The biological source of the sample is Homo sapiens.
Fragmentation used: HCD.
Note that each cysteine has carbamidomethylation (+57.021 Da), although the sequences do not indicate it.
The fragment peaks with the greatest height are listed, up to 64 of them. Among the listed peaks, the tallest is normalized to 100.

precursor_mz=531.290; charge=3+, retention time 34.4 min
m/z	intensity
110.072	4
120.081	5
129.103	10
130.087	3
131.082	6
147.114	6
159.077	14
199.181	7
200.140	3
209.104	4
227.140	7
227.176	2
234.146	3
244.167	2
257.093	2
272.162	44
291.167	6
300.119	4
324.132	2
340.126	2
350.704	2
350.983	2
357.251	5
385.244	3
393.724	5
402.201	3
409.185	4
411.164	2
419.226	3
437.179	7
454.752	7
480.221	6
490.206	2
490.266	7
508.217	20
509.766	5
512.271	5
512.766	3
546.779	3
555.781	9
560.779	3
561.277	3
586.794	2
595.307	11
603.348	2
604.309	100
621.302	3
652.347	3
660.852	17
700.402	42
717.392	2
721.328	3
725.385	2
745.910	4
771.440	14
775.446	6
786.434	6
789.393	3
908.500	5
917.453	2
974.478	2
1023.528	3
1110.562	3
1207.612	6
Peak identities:
147.114 y1
234.146 y2
291.167 y3
419.226 y4
490.266 y5
603.348 y6
700.402 y7
350.704 y7(2+)
771.440 y8
908.500 y9
454.752 y9(2+)
1023.528 y10
512.271 y10(2+)
1110.562 y11
555.781 y11(2+)
1207.612 y12
604.309 y12(2+)
660.852 y13(2+)
717.392 y14(2+)
745.910 y15(2+)
159.077 b2
272.162 b3
385.244 b4
129.103 y1-H2O
130.087 y1-NH3
402.201 y4-NH3
546.779 y11-H2O(2+)
595.307 y12-H2O(2+)
131.082 a2
244.167 a3
357.251 a4
199.181 int(LI-CO)
209.104 int(HA)
227.176 int(LI)
300.119 int(PSD)
324.132 int(DHA)
340.126 int(SDH)
411.164 int(SDHA)
437.179 int(PSDH)
508.217 int(PSDHA)
110.072 imm. H
Assignment: TGLIPSDHAPLAQGSK, probability 99%
PTMs: none; Calculated monoisotopic mass: 1590.8366 Da; Share of listed intensity explained: 83%; Backbone bonds with an ion: 15 of 15; From protein: RUN domain-containing protein 3A (RUNDC3A, Q59EK9); Residues: 319-334; Observed mass: 1590.848 Da